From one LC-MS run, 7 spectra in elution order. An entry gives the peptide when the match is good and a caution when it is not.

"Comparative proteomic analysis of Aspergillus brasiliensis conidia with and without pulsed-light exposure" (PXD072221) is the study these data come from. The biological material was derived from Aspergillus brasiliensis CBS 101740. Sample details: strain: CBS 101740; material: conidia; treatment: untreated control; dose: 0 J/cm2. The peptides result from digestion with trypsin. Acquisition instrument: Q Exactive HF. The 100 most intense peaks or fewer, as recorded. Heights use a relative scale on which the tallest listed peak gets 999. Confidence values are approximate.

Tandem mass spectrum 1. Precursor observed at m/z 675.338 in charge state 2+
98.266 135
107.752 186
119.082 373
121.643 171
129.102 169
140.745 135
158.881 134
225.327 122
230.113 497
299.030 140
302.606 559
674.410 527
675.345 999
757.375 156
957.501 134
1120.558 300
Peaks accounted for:
  757.38 y7
  957.50 y9 +SL
  1120.56 y10 +Y
  230.11 b2 +TQ
  129.10 y1-H2O
Match: TQYSLSHDASLK [probable, 90%]
Elemental formula: C58H92N16O21; Source protein: C-1-tetrahydrofolate synthase, cytoplasmic (ASPBRDRAFT_116680, A0A1L9UVK4); Protein positions: 871-882; Precursor neutral mass: 1348.661 Da

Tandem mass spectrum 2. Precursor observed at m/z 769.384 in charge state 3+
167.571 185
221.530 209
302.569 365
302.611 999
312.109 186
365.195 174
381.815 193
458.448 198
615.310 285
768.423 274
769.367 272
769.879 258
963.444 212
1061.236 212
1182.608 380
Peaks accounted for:
  615.31 y6
  1182.61 y11
  365.20 b4
Match: GVHAMGGMAAQIPIKNDPAANDK [possible, 60%]
Precursor neutral mass: 2305.130 Da

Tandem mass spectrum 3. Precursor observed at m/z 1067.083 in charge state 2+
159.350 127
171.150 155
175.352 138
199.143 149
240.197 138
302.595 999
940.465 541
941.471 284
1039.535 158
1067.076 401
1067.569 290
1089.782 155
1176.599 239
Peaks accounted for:
  940.47 y8
  1039.54 y9 +V
  1176.60 y10 +H
  199.14 b2 +VV
  171.15 a2
  1067.08 prec++
  941.47 y8 M+1
  1067.57 prec++ M+1
Match: VVVATSSSLLHVPHTLESEK [possible, 60%]
Precursor neutral mass: 2132.151 Da

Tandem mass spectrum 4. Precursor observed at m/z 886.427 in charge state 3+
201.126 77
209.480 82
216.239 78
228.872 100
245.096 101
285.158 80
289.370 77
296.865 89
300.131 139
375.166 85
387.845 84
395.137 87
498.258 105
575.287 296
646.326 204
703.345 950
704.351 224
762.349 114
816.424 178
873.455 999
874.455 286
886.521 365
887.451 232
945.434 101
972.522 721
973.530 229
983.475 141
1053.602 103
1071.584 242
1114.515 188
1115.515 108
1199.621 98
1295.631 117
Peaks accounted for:
  575.29 y5
  646.33 y6 +A
  703.35 y7 +G
  816.42 y8 +L
  873.46 y9 +G
  972.52 y10 +V
  1071.58 y11 +V
  1199.62 y12 +Q
  375.17 b3-H2O
  762.35 b7-H2O
  300.13 int(NGQ)
  395.14 int(C(+57.02)YA)
  704.35 y7 M+1
  874.46 y9 M+1
  973.53 y10 M+1
Match: YTQSNSVC(+57.02)YALNGQVVGLGAGQQSR [probable, 90%]
Elemental formula: C111H177N35O39S; Source protein: MGS-like domain-containing protein (ASPBRDRAFT_44222, A0A1L9UI06); Protein positions: 429-453; Precursor neutral mass: 2656.259 Da

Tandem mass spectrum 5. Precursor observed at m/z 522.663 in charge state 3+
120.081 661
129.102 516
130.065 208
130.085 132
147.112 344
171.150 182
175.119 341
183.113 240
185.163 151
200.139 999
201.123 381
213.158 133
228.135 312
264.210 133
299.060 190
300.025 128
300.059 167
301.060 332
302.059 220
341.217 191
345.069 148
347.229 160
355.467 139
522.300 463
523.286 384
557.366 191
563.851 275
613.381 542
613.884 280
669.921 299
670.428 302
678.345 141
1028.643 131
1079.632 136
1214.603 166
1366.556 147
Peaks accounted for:
  147.11 y1 +K
  347.23 y3 +SL
  557.37 y5 +PL
  563.85 y10++
  613.38 y11++ +V
  669.92 y12++ +I
  228.14 b2 +NL
  341.22 b3 +I
  129.10 y1-H2O
  130.09 y1-NH3
  200.14 a2
  613.88 y11++ M+1
  670.43 y12++ M+1
Match: NLIVVSNRLPLSLK [probable, 90%]
Elemental formula: C71H128N20O19; Source protein: alpha,alpha-trehalose-phosphate synthase (UDP-forming) (ASPBRDRAFT_36148, A0A1L9UZJ7); Protein positions: 5-18; Precursor neutral mass: 1564.967 Da

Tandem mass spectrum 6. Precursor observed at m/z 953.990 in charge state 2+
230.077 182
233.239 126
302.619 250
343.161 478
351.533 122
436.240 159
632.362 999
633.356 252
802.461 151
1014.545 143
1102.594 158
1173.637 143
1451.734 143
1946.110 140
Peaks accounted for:
  436.24 y4
  632.36 y6 +PV
  802.46 y8 +GI
  1102.59 y11 +AQT
  1173.64 y12 +A
  1451.73 y14 +DY
  230.08 b2 +ND
  343.16 b3 +L
  1014.55 y10-NH3
Match: NDLLDYAAQTGIPVTSTK [probable, 90%]
Elemental formula: C83H135N21O30; Source protein: Argininosuccinate synthase (ASPBRDRAFT_46323, A0A1L9UBH9); Protein positions: 159-176; Precursor neutral mass: 1905.965 Da

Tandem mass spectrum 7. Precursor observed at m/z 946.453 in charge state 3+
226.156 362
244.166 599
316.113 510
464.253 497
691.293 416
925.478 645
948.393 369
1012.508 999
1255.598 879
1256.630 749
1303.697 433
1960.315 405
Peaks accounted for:
  244.17 y2 +PK
  464.25 y4 +GY
  925.48 y9
  1012.51 y10 +S
  1255.60 y12 +GW
  316.11 b3 +AED
  226.16 y2-H2O
Match: AEDLIDFFPNGSYIGWSGFTGVGYPK [possible, 60%]
Precursor neutral mass: 2836.337 Da